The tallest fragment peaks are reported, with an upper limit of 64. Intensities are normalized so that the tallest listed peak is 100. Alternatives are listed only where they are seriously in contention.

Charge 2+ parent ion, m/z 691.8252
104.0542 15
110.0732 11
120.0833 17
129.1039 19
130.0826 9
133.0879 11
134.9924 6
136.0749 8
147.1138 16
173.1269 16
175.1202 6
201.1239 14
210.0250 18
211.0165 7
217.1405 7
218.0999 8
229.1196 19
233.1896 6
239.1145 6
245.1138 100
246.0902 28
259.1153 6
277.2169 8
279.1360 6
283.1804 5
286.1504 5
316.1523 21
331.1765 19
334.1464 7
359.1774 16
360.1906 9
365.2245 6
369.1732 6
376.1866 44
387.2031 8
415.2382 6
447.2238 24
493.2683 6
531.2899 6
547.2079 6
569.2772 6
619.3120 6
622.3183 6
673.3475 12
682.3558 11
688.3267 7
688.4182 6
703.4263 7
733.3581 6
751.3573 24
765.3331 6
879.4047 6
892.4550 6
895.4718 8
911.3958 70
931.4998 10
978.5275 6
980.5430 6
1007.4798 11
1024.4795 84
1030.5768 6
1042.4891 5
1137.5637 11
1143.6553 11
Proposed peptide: GGMILC(+57.02)EEQFAK, almost certain
Mods: carbamidomethylation on C6
Chemical formula: C59H95N15O19S2
Precursor error: -0.8 ppm
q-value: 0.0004
Protein match: Serine hydroxymethyltransferase (glyA, Q6HAW9)
Protein positions: 234-245
Species: Bacillus thuringiensis
Stretches of unproven order: G1-M3, F10-A11
Peak identities:
m/z 1024.4795: y8
m/z 911.3958: y7
m/z 376.1866: y6²⁺
m/z 246.0902: b3
m/z 751.3573: y6
m/z 129.1039: y1-H2O
m/z 120.0833: imm. F
m/z 359.1774: b4
m/z 147.1138: y1
m/z 104.0542: imm. M
m/z 201.1239: y2-NH3
m/z 1137.5637: y9
m/z 218.0999: a3
m/z 365.2245: y3
m/z 493.2683: y4
m/z 415.2382: internal-GMIL
m/z 569.2772: y9²⁺
m/z 622.3183: y5
m/z 733.3581: y6-H2O

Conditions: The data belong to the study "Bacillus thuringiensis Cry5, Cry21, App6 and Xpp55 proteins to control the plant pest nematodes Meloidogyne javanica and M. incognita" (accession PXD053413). Biological source: Bacillus thuringiensis. Protein (10 µg) reduced with DTT, alkylated with iodoacetamide, trypsin digested; nanoLC on C18 (7–40% acetonitrile, 20 min) with data-dependent acquisition on a TripleTOF 6600plus. For digestion, trypsin was used. Instrument of acquisition: TripleTOF 6600.